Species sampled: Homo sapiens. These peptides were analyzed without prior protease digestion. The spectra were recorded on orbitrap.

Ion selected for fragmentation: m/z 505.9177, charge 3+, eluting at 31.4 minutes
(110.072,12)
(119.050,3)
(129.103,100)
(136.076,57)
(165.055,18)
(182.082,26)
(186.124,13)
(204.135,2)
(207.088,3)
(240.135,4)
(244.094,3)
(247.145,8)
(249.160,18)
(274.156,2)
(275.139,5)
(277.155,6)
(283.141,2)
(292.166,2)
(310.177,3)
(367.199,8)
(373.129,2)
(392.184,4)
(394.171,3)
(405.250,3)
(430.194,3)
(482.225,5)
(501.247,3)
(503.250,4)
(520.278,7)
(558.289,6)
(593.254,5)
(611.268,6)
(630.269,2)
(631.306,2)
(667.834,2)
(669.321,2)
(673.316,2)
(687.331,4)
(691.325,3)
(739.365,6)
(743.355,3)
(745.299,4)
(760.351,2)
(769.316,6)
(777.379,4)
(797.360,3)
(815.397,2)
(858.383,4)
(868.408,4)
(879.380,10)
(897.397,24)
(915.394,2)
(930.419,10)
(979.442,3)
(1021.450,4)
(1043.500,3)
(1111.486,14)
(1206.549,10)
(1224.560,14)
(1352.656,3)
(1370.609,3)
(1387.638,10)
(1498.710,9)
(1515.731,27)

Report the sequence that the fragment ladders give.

Precursor: m/z 505.9177; charge: 3+; neutral mass: 1514.731 Da.

y-ion series, C-terminus onward, starting at 19.018 (water plus a proton):
y1 182.082: +163.064 = Y
y2 310.177: +128.095 = K
y3 367.199: +57.022 = G
y4 482.225: +115.026 = D
y5 611.268: +129.043 = E
y6 739.365: +128.097 = K
y7 868.408: +129.043 = E
y9 1111.486: +243.078 = a mass that would fit D + Q, or E + N
y11 1387.638: +276.152 = a mass that would fit L/I + Y
Remaining mass between the last y ion and MH+: 128.10 = K

From the N-terminus, the b series, with one proton (1.007) as its origin:
b2 292.166: +291.159 = a mass that would fit K + Y
b3 405.250: +113.084 = L/I
b4 520.278: +115.028 = D
b6 777.379: +257.101 = a mass that would fit A + W, or E + Q

From b 292.166, y 1387.638 and the neutral mass: 163.06 = Y
From b 520.278, y 868.408 and the neutral mass: 128.06 = Q

Sequence matched: KYLDQEKEDGKY (theoretical mass 1514.725 Da). Note that the steps do not separate L from I.

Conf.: 99%
Explained peaks:
immonium Y: 136.076
y_1: 182.082
b_2-18: 274.156
b_2-17: 275.139
b_2: 292.166
y_2: 310.177
y_3: 367.199
internal YLD: 392.184
b_3: 405.250
internal KEDG: 430.194
y_4: 482.225
b_4-17: 503.250
b_4: 520.278
y_5-18: 593.254
y_5: 611.268
b_5-17: 631.306
b_11^2+: 667.834
y_6: 739.365
b_6-17: 760.351
b_6: 777.379
y_7: 868.408
y_8-17: 979.442
y_9: 1111.486
y_11-17: 1370.609
y_11: 1387.638
precursor: 1515.731